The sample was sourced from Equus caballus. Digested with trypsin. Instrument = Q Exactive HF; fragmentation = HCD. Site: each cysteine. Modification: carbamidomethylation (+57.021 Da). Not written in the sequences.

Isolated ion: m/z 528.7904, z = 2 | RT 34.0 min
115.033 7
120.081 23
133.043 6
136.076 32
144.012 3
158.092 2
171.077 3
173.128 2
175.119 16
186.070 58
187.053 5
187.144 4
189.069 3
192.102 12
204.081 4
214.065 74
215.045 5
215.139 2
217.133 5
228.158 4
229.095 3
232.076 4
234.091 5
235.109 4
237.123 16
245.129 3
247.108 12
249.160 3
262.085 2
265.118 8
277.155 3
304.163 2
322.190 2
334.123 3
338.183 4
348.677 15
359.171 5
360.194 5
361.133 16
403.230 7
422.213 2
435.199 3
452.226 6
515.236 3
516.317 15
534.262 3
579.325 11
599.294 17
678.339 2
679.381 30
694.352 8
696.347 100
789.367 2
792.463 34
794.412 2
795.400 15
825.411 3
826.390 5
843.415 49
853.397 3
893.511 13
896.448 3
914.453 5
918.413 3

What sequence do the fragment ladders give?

The precursor ion (m/z 528.7904, charge 2+) has a neutral mass of 1055.566 Da.

Starting from water plus a proton (19.018), the y series reads from the C-terminus:
y1 175.119: +156.101 = R
y2 304.163: +129.044 = E
y3 403.230: +99.067 = V
y4 516.317: +113.087 = L/I
y5 679.381: +163.064 = Y
y6 792.463: +113.082 = L/I
y7 893.511: +101.048 = T
Last y ion to MH+: 163.06 = Y

The assignment is YTLYLVER, and calculation gives its mass as 1055.565 Da. The mass differences alone cannot distinguish L from I.

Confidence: 0.99
Fragment matches: 136.076 -> imm Y; 158.092 -> y1-NH3; 175.119 -> y1; 237.123 -> a2; 247.108 -> b2-H2O; 265.118 -> b2; 304.163 -> y2; 360.194 -> b3-H2O; 403.230 -> y3; 516.317 -> y4; 679.381 -> y5; 792.463 -> y6; 893.511 -> y7
Likely co-fragmented peptide: CTTDGSLFR, charge 2, m/z 528.74; its peaks: 262.085 -> b2; 322.190 -> y2; 579.325 -> y5; 694.352 -> y6; 795.400 -> y7; 896.448 -> y8